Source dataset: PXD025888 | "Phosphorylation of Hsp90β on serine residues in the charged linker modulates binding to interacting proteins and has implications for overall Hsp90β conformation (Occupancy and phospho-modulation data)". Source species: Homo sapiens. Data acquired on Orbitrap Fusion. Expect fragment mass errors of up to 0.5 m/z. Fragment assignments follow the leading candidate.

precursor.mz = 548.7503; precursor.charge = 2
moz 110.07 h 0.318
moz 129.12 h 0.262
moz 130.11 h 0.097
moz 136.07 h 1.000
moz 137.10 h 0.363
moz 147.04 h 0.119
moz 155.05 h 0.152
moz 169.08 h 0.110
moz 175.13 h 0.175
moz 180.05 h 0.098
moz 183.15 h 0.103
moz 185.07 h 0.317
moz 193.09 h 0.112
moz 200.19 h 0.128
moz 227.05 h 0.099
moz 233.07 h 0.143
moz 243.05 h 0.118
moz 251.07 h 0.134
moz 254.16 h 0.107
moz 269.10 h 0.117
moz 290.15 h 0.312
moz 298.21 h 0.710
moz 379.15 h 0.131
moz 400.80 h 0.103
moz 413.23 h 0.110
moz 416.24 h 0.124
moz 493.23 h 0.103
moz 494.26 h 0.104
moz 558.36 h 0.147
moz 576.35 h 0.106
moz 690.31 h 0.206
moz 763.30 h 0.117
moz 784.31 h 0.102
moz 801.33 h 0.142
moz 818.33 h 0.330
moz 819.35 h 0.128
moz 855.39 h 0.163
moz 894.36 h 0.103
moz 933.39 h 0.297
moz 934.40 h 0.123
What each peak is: y1 (185.07); a2 (251.07); y2 (298.21); a3 (379.15); y3 (413.23); y4 (576.35); y5 (690.31); y6-NH3 (801.33); y6 (818.33); y6 iso1 (819.35); b7-H2O (894.36); y7 (933.39); y7 iso1 (934.40)
Candidate peptides:
#1 YDQNYDIR[+10.0083], 99%
Mods: a heavy SILAC label on R8 | Monoisotopic mass: 1095.4861 Da | Explained intensity: 37% | Cleavages seen: 7 of 7 | Measured neutral mass: 1095.486 Da | Order taken from the database: none